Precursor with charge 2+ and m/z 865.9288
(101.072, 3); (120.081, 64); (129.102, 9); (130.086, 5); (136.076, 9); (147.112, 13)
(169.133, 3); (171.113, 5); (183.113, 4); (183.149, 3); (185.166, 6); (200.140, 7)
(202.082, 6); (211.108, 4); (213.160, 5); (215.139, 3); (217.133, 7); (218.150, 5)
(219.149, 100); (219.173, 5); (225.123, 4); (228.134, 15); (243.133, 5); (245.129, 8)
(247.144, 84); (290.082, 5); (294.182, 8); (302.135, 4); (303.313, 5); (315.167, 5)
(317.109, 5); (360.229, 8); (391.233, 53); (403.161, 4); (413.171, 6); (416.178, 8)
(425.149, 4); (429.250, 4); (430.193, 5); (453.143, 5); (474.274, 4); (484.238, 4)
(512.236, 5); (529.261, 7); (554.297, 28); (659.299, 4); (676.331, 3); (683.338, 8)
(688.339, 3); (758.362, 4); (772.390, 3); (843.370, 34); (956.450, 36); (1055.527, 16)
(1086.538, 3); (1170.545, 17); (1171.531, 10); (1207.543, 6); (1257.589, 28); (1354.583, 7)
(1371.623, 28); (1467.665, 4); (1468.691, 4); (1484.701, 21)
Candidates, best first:
* FVLNSDVIC[Carbamidomethyl]EYPFK - 0.99
Modified residues: carbamidomethylation on C9
Chemical formula: C81H119N17O23S
Mass error: +2.6 ppm
Measured neutral mass: 1729.843 Da
Peptide ends: one end was not made by the enzyme
Order not shown by the fragments: F1-V2
Peak identities: imm(F) at 120.081 | y1-H2O at 129.102 | y1-NH3 at 130.086 | imm(Y) at 136.076 | y1 at 147.112 | int VL-CO at 185.166 | int LN-CO at 200.140 | int NS at 202.082 | int VL at 213.160 | int PF-CO at 217.133 | a2 at 219.149 | int LN at 228.134 | int PF at 245.129 | b2 at 247.144 | int C[Carbamidomethyl]E at 290.082 | y2 at 294.182 | int SDV at 302.135 | int LNS at 315.167 | int NSD at 317.109 | b3 at 360.229 | y3 at 391.233 | int NSDV at 416.178 | int LNSD at 430.193 | int C[Carbamidomethyl]EY at 453.143 | b4 at 474.274 | y4 at 554.297 | b6-NH3 at 659.299 | b6 at 676.331 | y5 at 683.338 | b7-NH3 at 758.362 | y6 at 843.370 | y7 at 956.450 | y8 at 1055.527 | y9 at 1170.545 | y10 at 1257.589 | y11-NH3 at 1354.583 | y11 at 1371.623 | y12-NH3 at 1467.665 | y12 at 1484.701

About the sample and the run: The enzyme used for digestion was trypsin. Fragmentation technique: HCD.